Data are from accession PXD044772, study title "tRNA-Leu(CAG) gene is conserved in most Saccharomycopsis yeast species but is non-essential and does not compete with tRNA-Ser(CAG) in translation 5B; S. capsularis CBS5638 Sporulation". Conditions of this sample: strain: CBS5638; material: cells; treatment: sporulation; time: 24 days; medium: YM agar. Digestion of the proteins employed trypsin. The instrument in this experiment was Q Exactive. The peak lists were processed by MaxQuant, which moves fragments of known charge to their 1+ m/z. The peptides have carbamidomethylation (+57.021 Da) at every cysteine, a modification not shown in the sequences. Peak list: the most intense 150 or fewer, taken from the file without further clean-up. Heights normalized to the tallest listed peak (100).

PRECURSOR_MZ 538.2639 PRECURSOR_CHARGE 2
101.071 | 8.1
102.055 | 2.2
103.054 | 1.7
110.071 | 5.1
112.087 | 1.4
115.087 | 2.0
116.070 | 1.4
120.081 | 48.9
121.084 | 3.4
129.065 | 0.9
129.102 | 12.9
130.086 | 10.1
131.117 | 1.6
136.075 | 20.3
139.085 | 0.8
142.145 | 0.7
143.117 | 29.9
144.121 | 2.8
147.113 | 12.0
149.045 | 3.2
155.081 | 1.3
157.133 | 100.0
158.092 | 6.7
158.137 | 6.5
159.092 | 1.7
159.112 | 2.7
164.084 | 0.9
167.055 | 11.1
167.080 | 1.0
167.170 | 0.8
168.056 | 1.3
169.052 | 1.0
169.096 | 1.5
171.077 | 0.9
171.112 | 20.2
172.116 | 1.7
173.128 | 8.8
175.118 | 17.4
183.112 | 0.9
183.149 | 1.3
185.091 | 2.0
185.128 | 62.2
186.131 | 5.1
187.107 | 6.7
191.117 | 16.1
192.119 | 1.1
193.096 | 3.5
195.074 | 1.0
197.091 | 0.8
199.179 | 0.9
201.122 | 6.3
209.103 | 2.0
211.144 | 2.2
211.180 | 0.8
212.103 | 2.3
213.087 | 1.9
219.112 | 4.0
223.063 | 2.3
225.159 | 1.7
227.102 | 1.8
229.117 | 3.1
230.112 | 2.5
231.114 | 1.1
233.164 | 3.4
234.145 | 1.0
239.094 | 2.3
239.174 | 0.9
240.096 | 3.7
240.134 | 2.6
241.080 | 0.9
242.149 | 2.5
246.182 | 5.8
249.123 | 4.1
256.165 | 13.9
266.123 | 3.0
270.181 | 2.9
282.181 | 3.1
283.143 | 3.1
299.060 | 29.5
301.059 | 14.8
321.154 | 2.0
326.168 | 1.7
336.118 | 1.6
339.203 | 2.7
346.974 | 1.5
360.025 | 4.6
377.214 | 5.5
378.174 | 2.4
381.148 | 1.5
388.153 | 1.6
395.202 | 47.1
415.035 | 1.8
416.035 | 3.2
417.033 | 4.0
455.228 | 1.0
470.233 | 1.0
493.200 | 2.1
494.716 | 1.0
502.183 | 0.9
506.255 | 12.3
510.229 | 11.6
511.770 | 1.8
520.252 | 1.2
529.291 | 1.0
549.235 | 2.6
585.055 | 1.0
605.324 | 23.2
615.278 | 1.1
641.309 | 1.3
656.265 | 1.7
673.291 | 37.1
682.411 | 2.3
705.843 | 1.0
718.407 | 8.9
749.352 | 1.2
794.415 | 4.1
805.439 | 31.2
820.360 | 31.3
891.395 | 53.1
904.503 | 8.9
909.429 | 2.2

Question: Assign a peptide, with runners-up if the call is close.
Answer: {"ALAFYDGYR": "firm"}

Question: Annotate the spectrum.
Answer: y1 +R 175.118, y3 +GY 395.202, y4 +D 510.229, y5 +Y 673.291, y6 +F 820.360, y7 +A 891.395, b2 +AL 185.128, b3 +A 256.165, y1-NH3 158.092, y2-NH3 321.154, y3-NH3 378.174, y4-NH3 493.200, y5-NH3 656.265, a2 157.133, int AF-CO 191.117, int AF 219.112, int YDG 336.118, imm R-NH3 112.087, imm F 120.081, imm Y 136.075, imm F 13C 121.084, a2 13C 158.137, b2 13C 186.131, int AF-CO 13C 192.119

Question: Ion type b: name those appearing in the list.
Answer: b2 and b3.

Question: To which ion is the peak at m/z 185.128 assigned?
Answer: Ion b2 is the peak at m/z 185.128: the first 2 residues (AL), charge 1+.

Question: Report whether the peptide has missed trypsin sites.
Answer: No missed cleavages.